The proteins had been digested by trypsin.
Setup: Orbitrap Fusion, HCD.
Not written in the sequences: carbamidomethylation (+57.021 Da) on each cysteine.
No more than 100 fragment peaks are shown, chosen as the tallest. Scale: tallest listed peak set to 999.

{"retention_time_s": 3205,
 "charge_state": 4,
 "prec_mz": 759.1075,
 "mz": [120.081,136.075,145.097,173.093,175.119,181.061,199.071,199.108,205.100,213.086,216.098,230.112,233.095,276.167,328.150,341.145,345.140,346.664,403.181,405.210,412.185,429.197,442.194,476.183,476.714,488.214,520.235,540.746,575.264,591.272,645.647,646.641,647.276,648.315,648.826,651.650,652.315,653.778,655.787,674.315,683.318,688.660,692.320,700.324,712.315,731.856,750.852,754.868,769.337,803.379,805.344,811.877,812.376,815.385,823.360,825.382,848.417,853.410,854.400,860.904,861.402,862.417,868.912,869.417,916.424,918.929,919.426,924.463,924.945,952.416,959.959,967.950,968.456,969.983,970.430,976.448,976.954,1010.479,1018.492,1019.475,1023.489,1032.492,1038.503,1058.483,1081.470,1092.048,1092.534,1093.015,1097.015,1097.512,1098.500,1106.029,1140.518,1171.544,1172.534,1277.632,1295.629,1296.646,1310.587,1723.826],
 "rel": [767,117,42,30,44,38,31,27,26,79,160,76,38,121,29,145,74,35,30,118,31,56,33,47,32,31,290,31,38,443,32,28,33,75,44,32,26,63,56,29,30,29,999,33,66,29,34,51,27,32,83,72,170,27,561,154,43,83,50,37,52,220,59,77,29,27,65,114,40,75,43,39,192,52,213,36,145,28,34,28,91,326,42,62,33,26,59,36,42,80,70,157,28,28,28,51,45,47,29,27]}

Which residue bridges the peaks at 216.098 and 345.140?
Gap 129.042: glutamate (E), residue mass 129.043.

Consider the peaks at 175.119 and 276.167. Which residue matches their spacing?
Between the peaks lies a gap of 101.048, matching threonine (T), for which the residue mass is 101.048.

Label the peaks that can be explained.
175.119	y1
276.167	y2
405.210	y3
520.235	y4
591.272	y5
692.320	y6
346.664	y6++
823.360	y7
412.185	y7++
970.430	y8
1098.500	y9
1310.587	y11
655.787	y11++
853.410	y22+++
216.098	b2
345.140	b3
476.183	b4
712.315	b6
825.382	b7
924.463	b8
1038.503	b9
1295.629	b11
648.315	b11++
1723.826	b15
862.417	b15++
968.456	b17++
1032.492	b18++
688.660	b18+++
1106.029	b19++
1171.544	b20++
674.315	y6-H2O
805.344	y7-H2O
403.181	y7-H2O++
952.416	y8-H2O
476.714	y8-H2O++
1081.470	y9-NH3
540.746	y9-H2O++
647.276	y11-NH3++
199.071	b2-NH3
1277.632	b11-H2O
803.379	b14-NH3++
959.959	b17-NH3++
1023.489	b18-H2O++
1097.015	b19-H2O++
1097.512	b19-NH3++
145.097	internal TA-CO
173.093	internal TA
199.108	internal PT
205.100	internal MT-CO
213.086	internal PD
233.095	internal MT
328.150	internal EPT
341.145	internal PDQ
429.197	internal PTET
442.194	internal TPDQ
488.214	internal QEMV
120.081	immonium F

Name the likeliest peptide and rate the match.
#1 SQEMVHLVNKEPTETPDQFMTADETR, probability 0.90